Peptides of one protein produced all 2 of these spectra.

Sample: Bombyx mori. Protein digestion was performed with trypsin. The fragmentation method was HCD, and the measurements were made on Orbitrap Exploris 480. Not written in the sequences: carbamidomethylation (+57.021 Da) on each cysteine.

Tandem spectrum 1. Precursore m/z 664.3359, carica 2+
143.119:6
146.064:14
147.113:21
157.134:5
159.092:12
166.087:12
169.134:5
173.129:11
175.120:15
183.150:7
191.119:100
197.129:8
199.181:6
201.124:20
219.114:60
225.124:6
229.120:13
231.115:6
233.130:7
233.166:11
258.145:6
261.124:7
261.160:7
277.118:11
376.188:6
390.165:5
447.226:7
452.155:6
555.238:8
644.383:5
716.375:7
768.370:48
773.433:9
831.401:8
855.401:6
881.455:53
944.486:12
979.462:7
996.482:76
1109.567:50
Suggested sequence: AFLDLGRPYEF [0.99]
Labelled peaks:
y(1): 166.087
y(6): 768.370
y(7): 881.455
y(8): 996.482
y(9): 1109.567
b(2): 219.114
b(4): 447.226
b(7): 773.433
y(2)-H2O: 277.118
y(8)-NH3: 979.462
a(2): 191.119
internal LD-CO: 201.124
internal LD: 229.120
internal PY-CO: 233.130
internal FL-CO: 233.166
internal PY: 261.124
internal FL: 261.160
internal FLD: 376.188
internal PYE: 390.165

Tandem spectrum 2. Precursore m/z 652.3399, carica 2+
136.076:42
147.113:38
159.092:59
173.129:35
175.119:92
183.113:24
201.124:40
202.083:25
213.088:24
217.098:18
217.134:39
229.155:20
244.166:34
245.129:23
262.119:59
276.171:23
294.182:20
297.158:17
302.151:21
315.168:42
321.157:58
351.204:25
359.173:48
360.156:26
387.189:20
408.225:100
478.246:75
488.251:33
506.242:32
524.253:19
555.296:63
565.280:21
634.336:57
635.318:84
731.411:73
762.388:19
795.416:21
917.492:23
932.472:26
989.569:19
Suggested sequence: LSADWPDFKPK [0.99]
Labelled peaks:
y(1): 147.113
y(2): 244.166
y(6): 731.411
y(7): 917.492
b(2): 201.124
b(4): 387.189
b(2)-H2O: 183.113
a(2): 173.129
internal PDF: 360.156
internal PDFK: 488.251
immonium W: 159.092

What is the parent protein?
glutathione transferase (692631, Q7Z1E3).

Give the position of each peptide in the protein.
LSADWPDFKPK (35-45), AFLDLGRPYEF (194-204).

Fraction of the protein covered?
Coverage by residue: 22 of 206 (11%).